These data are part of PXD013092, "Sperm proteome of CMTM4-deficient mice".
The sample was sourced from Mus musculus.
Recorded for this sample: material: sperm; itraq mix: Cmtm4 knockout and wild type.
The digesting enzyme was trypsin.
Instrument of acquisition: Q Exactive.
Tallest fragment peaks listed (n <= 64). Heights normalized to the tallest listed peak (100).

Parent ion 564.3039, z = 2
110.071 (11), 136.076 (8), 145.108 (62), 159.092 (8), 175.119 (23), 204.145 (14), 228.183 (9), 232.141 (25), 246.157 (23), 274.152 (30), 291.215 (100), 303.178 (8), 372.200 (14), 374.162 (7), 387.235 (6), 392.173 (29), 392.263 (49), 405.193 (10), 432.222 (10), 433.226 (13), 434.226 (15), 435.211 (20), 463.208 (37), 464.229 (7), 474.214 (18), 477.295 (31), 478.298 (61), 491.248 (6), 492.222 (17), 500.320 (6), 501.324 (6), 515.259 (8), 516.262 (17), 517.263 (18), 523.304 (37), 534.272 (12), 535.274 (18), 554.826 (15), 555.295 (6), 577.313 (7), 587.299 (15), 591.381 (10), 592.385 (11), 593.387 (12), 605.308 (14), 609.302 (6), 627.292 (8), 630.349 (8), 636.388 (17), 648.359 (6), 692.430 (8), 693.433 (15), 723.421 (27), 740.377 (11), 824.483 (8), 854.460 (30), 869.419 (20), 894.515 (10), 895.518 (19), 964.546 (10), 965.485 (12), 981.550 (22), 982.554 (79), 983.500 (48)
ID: (itraq4)-EMSLMTK(itraq4)
Confidence: 0.99
Modifications: an iTRAQ 4-plex tag on the N-terminus and an iTRAQ 4-plex tag on K7; Elemental formula: C42[13C]6H86N10[15N]2O14S2; Monoisotopic mass: 1126.5970 Da; Precursor mass error: -3.3 ppm; Backbone bonds with an ion: 6 of 6; Protein match: Fibrous sheath-interacting protein 2-like (Fsip2l, A2AF73); Position in protein: 259-265; Organism: Mus musculus; Residues the ladder does not order: none
Fragment annotation:
tag ion	145.108
a1	246.157
b1	274.152
y1	291.215
y2	392.263
b2	405.193
int. MSLM	463.208
a3	464.229
b3-H2O	474.214
b3	492.222
y3	523.304
a4	577.313
b4-H2O	587.299
b4	605.308
y4	636.388
y5	723.421
y6	854.460